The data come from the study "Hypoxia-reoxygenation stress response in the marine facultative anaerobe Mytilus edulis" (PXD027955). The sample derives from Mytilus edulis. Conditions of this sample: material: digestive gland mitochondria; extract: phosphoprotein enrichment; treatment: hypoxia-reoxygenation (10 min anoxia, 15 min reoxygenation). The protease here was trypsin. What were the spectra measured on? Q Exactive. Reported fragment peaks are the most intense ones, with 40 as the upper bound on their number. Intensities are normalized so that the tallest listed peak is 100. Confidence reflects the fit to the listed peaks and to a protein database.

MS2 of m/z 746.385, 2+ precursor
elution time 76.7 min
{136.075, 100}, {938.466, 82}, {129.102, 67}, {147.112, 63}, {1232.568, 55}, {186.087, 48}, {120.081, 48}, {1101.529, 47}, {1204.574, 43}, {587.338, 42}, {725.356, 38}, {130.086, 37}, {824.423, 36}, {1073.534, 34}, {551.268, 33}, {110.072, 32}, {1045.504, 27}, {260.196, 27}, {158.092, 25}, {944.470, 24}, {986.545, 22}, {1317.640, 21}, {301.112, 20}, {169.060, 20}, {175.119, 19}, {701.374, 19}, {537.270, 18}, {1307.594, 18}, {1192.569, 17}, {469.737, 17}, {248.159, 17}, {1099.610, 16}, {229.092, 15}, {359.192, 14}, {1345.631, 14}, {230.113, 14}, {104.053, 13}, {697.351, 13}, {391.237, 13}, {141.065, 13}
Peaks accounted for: 147.112 is y1+ +K, 260.196 is y2+ +I, 391.237 is y3+ +M, 725.356 is b7+, 824.423 is b8+ +V, 938.466 is b9+ +N, 469.737 is b9++, 1101.529 is b10+ +Y, 551.268 is b10++, 1232.568 is b11+ +M, 129.102 is y1-H2O+, 130.086 is y1-NH3+, 537.270 is y4-NH3+, 1073.534 is a10+, 1204.574 is a11+, 104.053 is immonium M, 136.075 is immonium Y
Top hit: GPRDEGIVNYMIK - 0.99
Mods: none; Monoisotopic mass: 1490.7551 Da; Matched intensity: 58%; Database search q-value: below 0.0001; Protein: Protein disulfide-isomerase (MEDL_18638, A0A8S3RB33); Organism: Mytilus edulis; Neutral mass: 1490.755 Da